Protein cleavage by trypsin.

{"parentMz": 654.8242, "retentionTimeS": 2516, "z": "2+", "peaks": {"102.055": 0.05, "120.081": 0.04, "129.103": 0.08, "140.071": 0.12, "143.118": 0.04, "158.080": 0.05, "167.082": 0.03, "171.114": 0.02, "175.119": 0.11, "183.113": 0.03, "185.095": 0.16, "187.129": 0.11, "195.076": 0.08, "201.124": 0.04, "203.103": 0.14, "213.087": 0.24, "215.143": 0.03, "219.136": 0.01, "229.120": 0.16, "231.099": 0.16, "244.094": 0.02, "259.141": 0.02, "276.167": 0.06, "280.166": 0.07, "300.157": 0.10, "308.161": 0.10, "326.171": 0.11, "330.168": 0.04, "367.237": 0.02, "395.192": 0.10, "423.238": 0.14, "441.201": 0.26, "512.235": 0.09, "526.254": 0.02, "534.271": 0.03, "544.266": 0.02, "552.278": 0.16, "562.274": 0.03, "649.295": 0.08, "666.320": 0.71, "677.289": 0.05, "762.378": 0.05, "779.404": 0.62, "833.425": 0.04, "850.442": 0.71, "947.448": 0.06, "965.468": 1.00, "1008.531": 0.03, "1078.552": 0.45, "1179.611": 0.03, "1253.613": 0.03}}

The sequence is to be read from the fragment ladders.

The precursor m/z of 654.8242 at charge 2+ translates to a neutral mass of 1307.634 Da.

y-ion series, C-terminus onward, starting at 19.018 (water plus a proton):
y1 175.119: +156.101 = R
y2 276.167: +101.048 = T
y3 423.238: +147.071 = F
y4 552.278: +129.040 = E
y5 666.320: +114.042 = N
y6 779.404: +113.084 = L/I
y7 850.442: +71.038 = A
y8 965.468: +115.026 = D
y9 1078.552: +113.084 = L/I
y10 1179.611: +101.059 = T
From the final y ion to the whole peptide (MH+): 129.03 = E

The matched peptide is ETLDALNEFTR, calculated mass 1307.636 Da. These steps cannot tell L from I.

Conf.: 0.99
Peak assignments:
102.055: a1
120.081: Imm-F
175.119: y1
201.124: LD-CO internal
203.103: a2
213.087: b2-H2O
229.120: LD internal
231.099: b2
244.094: NE internal
259.141: y2-NH3
276.167: y2
300.157: LDA internal
326.171: b3-H2O
330.168: TLD internal
423.238: y3
441.201: b4-H2O
512.235: b5-H2O
534.271: y4-H2O
552.278: y4
649.295: y5-NH3
666.320: y5
762.378: y6-NH3
779.404: y6
850.442: y7
965.468: y8
1078.552: y9
1179.611: y10